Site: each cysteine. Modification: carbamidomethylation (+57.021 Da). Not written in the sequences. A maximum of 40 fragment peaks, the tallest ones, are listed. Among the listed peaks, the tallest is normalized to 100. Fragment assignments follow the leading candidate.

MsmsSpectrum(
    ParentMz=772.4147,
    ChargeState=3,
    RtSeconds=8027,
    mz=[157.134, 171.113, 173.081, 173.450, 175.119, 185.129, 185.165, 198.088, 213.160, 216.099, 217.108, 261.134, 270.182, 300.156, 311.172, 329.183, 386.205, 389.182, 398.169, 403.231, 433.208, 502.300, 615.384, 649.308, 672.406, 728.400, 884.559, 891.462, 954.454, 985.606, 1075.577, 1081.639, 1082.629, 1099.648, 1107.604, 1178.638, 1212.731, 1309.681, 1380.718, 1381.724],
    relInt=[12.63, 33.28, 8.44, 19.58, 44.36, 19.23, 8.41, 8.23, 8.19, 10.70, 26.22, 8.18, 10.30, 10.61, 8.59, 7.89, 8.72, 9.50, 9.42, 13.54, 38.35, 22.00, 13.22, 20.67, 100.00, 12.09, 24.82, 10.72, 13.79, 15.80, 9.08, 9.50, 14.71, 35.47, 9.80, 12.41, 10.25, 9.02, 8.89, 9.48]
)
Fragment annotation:
175.119 → y1
403.231 → y3
502.300 → y4
615.384 → y5
672.406 → y6
884.559 → y8
985.606 → y9
1099.648 → y10
1212.731 → y11
171.113 → b2
300.156 → b3
386.205 → y3-NH3
1081.639 → y10-H2O
1082.629 → y10-NH3
954.454 → b11-H2O
185.165 → internal-LV-CO
198.088 → internal-NT-H2O
213.160 → internal-LV
216.099 → internal-NT
270.182 → internal-LVG
311.172 → internal-INT-H2O
329.183 → internal-INT
Rank 1: AVETGGADGLTMINTLVGIVLDR
Estimated confidence: 0.98
Modified residues: none
Precursor error: +0.9 ppm
Protein match: Dihydroorotate dehydrogenase B (NAD(+)), catalytic subunit (pyrD, Q8RG85)
Species: Fusobacterium nucleatum
Residues whose order the peaks leave open: A1-V2, T4-M12, L16-V17, L21-D22

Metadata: Sample origin: Fusobacterium nucleatum subsp. nucleatum ATCC 23726. Gel band excision with in-gel trypsin digestion, or reduction/alkylation, acetone precipitation, Lys-C/trypsin digestion of total protein; nanoLC-MS/MS on Orbitrap Fusion ETD with EASY-nLC 1000; MaxQuant label-free quantification. The sample: strain: ATCC 23726; material: cells; genome: NZ_CP028109.1. Cleavage enzyme: trypsin. Instrument: Orbitrap Fusion (fragmentation by HCD).